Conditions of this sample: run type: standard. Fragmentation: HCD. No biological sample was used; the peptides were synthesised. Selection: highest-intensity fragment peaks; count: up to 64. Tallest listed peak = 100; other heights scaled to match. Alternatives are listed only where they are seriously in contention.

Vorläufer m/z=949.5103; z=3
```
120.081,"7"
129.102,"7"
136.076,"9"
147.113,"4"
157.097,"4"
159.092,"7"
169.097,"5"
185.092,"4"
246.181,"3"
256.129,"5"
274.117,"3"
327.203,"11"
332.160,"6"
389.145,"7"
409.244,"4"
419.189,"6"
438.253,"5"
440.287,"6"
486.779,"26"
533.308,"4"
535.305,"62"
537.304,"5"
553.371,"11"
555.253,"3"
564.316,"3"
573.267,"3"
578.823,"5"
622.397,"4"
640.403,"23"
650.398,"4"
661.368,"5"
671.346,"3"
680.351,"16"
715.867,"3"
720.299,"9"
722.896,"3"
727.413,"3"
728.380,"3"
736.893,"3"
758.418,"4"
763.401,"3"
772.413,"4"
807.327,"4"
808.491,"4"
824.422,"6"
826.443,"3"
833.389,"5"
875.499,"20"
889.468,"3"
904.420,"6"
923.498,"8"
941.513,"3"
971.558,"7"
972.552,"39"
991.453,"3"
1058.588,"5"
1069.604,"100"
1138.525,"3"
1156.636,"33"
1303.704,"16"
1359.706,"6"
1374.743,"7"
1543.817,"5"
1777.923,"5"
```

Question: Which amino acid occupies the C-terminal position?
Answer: Lysine (K).

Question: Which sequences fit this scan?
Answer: PTKLLSPAYSWDLAFSPPPQIQYVK
Reliability: 99%

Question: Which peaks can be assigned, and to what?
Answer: 147.113 is y1+; 246.181 is y2+; 409.244 is y3+; 537.304 is y4+; 875.499 is y7+; 438.253 is y7++; 972.552 is y8+; 486.779 is y8++; 1069.604 is y9+; 535.305 is y9++; 1156.636 is y10+; 578.823 is y10++; 1303.704 is y11+; 1374.743 is y12+; 327.203 is b3+; 440.287 is b4+; 553.371 is b5+; 640.403 is b6+; 808.491 is b8+; 971.558 is b9+; 1058.588 is b10+; 1359.706 is b12+; 680.351 is b12++; 736.893 is b13++; 1543.817 is b14+; 772.413 is b14++; 1777.923 is b16+; 889.468 is b16++; 129.102 is y1-H2O+; 622.397 is b6-H2O+; 671.346 is b12-H2O++; 728.380 is b13-NH3++; 763.401 is b14-H2O++; 157.097 is internal SP-CO; 169.097 is internal PA; 185.092 is internal SP; 256.129 is internal SPA; 274.117 is internal SW; 332.160 is internal PAY; 389.145 is internal SWD; 419.189 is internal SPAY; 533.308 is internal PPPQI; 564.316 is internal PPQIQ; 661.368 is internal PPPQIQ; 720.299 is internal PAYSWD; 120.081 is immonium F; 136.076 is immonium Y; 159.092 is immonium W